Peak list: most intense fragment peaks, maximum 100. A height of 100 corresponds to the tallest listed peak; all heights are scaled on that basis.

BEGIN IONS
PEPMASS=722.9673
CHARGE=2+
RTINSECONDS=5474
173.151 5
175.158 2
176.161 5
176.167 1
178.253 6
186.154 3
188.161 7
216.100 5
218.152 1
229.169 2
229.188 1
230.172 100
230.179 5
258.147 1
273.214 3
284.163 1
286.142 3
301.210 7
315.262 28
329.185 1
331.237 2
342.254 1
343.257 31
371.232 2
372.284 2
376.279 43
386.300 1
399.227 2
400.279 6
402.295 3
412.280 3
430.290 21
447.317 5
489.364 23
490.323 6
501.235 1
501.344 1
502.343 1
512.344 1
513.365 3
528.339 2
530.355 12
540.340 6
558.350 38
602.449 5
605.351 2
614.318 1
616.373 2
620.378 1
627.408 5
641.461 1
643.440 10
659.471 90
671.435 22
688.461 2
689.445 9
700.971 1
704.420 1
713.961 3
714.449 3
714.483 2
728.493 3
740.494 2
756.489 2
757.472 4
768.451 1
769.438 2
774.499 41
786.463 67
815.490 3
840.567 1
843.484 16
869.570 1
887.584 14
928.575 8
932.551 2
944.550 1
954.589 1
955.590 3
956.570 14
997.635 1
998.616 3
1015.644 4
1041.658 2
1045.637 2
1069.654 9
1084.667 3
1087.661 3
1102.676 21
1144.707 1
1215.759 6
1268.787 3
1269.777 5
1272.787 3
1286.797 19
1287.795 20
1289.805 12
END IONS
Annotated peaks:
- y1, 376.279
- y2, 489.364
- y3, 602.449
- y4, 659.471
- y5, 774.499
- y6, 887.584
- y7, 1015.644
- y8, 1102.676
- b1, 343.257
- b2, 430.290
- b3, 558.350
- b4, 671.435
- b5, 786.463
- b6, 843.484
- b7, 956.570
- b8, 1069.654
- y4-H2O, 641.461
- y5-NH3, 757.472
- y7-NH3, 998.616
- y8-H2O, 1084.667
- b2-H2O, 412.280
- b3-H2O, 540.340
- b5-H2O, 768.451
- b5-NH3, 769.438
- a1, 315.262
- a2, 402.295
- a3, 530.355
- a4, 643.440
- a6, 815.490
- a7, 928.575
- a8, 1041.658
- prec-H2O^2+, 713.961
- prec-NH3^2+, 714.449
- internal SQ, 216.100
- internal LN(+0.98)G, 286.142
- internal SQL, 329.185
- internal LN(+0.98)GI, 399.227
- tag ion, 230.172
Sequence: (+229.16)-ISQLN(+0.98)GIIK(+229.16)
Match probability: 99%
Molecular formula: C60[13C]8H119N13[15N]2O18
Monoisotopic mass: 1443.9067 Da
Intensity explained: 77%
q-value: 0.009
Protein: Methyl-accepting chemotaxis sensory transducer (Dhaf_4393, B8FVJ6)
Residues the ladder does not order: none

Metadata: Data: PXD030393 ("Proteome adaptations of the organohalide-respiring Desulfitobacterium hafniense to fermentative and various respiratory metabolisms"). The sample derives from Desulfitobacterium hafniense DCB-2. Conditions of this sample: strain: DCB-2; material: cells; extract: OFF-Gel peptide fraction; fraction: 06. Digestion: trypsin. Acquisition: HCD on Orbitrap Fusion Lumos.